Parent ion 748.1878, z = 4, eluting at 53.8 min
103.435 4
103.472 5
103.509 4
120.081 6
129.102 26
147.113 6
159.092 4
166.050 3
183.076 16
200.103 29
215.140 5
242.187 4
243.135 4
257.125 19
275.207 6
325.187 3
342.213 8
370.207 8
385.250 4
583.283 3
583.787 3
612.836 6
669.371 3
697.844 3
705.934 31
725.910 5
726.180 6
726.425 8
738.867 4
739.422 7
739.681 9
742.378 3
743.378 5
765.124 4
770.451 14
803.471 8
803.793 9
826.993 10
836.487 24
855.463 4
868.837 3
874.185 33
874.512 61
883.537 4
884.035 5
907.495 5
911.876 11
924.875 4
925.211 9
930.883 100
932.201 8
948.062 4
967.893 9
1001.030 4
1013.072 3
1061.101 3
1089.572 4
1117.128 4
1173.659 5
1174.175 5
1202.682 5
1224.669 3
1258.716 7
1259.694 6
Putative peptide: AQGLIVDRIEELLEPMRLLQGGGILKK - 99%
Modifications: none | Chemical formula: C133H233N37O38S | Mass error: +2.1 ppm | Explained intensity: 72% | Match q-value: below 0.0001 | From protein: DNA primase (dnaG, B2UM01) | Position in protein: 477-503 | Taxon: Akkermansia muciniphila | Order taken from the database: A1-Q2, R8-E10, P15-L25
Labelled peaks: y1-H2O = 129.102, y1 = 147.113, b2-NH3 = 183.076, b2 = 200.103, internal IE-CO = 215.140, internal LK = 242.187, internal IE = 243.135, b3 = 257.125, y2 = 275.207, a4 = 342.213, b4 = 370.207, b11²⁺ = 612.836, b12²⁺ = 669.371, y13²⁺ = 705.934, b13²⁺ = 725.910, y20³⁺ = 765.124, y14²⁺ = 770.451, y21³⁺ = 803.471, y15²⁺ = 826.993, y22³⁺ = 836.487, y23³⁺ = 874.185, y23³⁺+i = 874.512, y16²⁺ = 883.537, y16²⁺+i = 884.035, y24³⁺ = 911.876, y25³⁺ = 930.883, y17²⁺ = 948.062, b11 = 1224.669

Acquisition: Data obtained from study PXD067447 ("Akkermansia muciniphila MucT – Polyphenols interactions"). The sample originates from Akkermansia muciniphila ATCC BAA-835. Sample details: strain: MucT (ATCC BAA-835); material: cells; medium: basal medium; treatment: vehicle control; time: 21 h. Enzymatic digestion was performed using trypsin. The instrument in this experiment was Orbitrap Exploris 480; ions were fragmented by HCD.